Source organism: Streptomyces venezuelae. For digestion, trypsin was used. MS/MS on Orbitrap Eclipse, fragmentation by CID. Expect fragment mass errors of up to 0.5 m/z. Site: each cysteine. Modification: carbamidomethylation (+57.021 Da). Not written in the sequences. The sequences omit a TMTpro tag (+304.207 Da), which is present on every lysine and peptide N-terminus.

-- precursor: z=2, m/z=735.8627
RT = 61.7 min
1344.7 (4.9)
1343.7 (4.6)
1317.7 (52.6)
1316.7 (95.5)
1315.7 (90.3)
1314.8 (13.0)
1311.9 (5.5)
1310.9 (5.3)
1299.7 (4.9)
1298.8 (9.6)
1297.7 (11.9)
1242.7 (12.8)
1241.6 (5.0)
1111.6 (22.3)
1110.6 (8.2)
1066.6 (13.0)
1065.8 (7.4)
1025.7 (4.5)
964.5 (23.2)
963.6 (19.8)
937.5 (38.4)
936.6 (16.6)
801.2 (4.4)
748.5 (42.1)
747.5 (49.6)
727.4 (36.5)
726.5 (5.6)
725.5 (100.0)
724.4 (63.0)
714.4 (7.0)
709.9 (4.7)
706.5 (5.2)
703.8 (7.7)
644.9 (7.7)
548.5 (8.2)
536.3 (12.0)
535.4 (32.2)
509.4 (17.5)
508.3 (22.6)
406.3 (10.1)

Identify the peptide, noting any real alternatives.
TEPDSEFWR
Estimated confidence: 0.98

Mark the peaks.
508.3: y(3) | 724.4: y(5) | 936.6: y(7) | 406.3: b(1) | 535.4: b(2) | 747.5: b(4) | 963.6: b(6) | 1110.6: b(7) | 706.5: y(5)-H2O | 536.3: b(2) M+1

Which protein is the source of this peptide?
Alkylhalidase CmlS (Q9AL91), residues 370 to 378.

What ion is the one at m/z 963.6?
For m/z 963.6, the assignment is b(6): the first 6 residues (TEPDSE), charge 1+.

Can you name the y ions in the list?
y3, y5 and y7.

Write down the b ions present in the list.
b1, b2, b4, b6 and b7.